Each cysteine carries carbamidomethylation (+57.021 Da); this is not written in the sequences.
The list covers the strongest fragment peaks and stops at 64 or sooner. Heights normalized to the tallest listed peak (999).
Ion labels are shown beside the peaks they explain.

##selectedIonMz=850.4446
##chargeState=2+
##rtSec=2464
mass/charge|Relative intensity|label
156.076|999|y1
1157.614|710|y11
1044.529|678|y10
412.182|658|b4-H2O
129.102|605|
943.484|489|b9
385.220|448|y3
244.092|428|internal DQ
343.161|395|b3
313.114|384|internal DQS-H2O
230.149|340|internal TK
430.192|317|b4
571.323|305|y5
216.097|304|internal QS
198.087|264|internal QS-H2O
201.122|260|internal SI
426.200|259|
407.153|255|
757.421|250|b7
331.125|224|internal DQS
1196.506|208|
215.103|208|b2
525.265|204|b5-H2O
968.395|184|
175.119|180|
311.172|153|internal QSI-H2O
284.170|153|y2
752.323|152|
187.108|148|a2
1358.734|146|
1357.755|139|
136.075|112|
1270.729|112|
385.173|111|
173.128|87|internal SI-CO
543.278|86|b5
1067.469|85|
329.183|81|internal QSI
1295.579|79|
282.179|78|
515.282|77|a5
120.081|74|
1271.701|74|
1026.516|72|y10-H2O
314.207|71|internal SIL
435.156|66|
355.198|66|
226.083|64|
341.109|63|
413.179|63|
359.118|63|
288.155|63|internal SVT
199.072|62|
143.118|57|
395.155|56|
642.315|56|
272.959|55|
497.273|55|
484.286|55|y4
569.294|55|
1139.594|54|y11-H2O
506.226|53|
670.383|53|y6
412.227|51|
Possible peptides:
1. VDQSILTGESVSVTKH (99%)
Modified residues: none; Source protein: Sarcoplasmic/endoplasmic reticulum calcium ATPase 3 (ATP2A3, Q93084); Protein positions: 175-190; Residues whose order the peaks leave open: V1-D2, G8-E9

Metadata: Organism(s): Homo sapiens. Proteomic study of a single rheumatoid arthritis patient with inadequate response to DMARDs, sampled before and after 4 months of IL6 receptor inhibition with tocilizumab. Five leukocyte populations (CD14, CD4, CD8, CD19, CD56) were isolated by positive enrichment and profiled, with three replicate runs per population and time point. Sample details: clinical group: rheumatoid arthritis; material: CD14+ monocytes; treatment: tocilizumab; time: 4 months; method: LC-MS/MS Q Exactive. Fragmentation technique: HCD.